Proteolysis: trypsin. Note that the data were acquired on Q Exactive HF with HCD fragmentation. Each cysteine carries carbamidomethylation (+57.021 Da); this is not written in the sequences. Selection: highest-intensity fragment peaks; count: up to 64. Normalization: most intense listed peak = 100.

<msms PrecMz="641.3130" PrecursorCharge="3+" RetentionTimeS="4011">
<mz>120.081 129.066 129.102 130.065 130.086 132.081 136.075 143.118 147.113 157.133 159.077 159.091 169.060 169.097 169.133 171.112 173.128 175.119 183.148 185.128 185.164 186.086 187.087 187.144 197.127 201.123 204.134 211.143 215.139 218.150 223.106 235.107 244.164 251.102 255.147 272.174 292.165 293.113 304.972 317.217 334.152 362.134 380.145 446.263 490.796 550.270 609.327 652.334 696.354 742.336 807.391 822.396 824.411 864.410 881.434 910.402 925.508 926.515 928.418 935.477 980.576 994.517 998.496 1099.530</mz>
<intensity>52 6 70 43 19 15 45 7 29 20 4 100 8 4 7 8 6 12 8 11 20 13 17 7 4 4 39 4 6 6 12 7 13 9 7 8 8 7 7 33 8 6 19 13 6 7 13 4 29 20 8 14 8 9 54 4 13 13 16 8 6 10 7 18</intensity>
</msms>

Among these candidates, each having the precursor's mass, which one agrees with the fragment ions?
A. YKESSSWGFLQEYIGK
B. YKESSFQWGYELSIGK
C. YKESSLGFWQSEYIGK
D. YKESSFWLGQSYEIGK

YKESSFWLGQSYEIGK, option D. Count of matched b and y ions: 5 for A, 5 for B, 7 for C and 12 for D.

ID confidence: 99%
Assigned peaks: y1 147.113, y2 204.134, y3 317.217, y4 446.263, y5 609.327, y6 696.354, y7 824.411, y8 881.434, y9 994.517, b2 292.165, b6 742.336, b7 928.418, y1-18 129.102, y1-17 130.086, y7-17 807.391, y8-17 864.410, b7-18 910.402, internal-LG-28 143.118, internal-LG 171.112, internal-GQ 186.086, internal-SY-28 223.106, internal-SF 235.107, internal-SY 251.102, internal-YE 293.113, internal-FW 334.152, internal-SYE-18 362.134, internal-SYE 380.145, imm. F 120.081, imm. Y 136.075, imm. W 159.091